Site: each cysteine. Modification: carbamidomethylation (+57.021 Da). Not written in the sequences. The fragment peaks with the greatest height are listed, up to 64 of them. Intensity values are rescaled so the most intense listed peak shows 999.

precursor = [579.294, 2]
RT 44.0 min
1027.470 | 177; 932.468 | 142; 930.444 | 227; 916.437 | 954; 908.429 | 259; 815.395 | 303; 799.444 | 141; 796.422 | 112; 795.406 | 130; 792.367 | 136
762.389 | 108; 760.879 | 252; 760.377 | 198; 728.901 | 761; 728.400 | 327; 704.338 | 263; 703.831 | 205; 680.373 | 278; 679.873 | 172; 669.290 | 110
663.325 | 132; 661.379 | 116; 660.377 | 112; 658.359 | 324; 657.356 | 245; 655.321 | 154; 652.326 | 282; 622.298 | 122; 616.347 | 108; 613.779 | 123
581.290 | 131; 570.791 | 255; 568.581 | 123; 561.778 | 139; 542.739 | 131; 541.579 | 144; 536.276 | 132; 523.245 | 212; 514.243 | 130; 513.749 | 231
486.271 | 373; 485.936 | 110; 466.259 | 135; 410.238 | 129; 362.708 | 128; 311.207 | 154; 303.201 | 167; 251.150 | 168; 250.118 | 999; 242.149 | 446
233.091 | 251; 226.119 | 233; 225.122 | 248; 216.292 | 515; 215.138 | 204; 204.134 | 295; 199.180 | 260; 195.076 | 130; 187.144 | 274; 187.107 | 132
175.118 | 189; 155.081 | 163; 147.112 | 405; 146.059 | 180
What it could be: {"IQTYADYVGK": "very strong"}
Mods: none; Matched intensity: 27%; Bonds covered: 8 of 9; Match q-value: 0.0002; Source protein: Poly(A)-specific ribonuclease PARN (PARN, P69341); Measured neutral mass: 1156.573 Da
Peak annotations:
147.112	y1 +K
204.134	y2 +G
303.201	y3 +V
466.259	y4 +Y
581.290	y5 +D
652.326	y6 +A
815.395	y7 +Y
916.437	y8 +T
242.149	b2 +IQ
187.107	y2-NH3
1027.470	y9-NH3
513.749	y9-H2O²⁺
514.243	y9-NH3²⁺
225.122	b2-NH3

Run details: The sample was taken from Bos taurus. Sample details: material: testes parenchyma. Protease: trypsin. Fragment spectra were generated by HCD and measured on Q Exactive.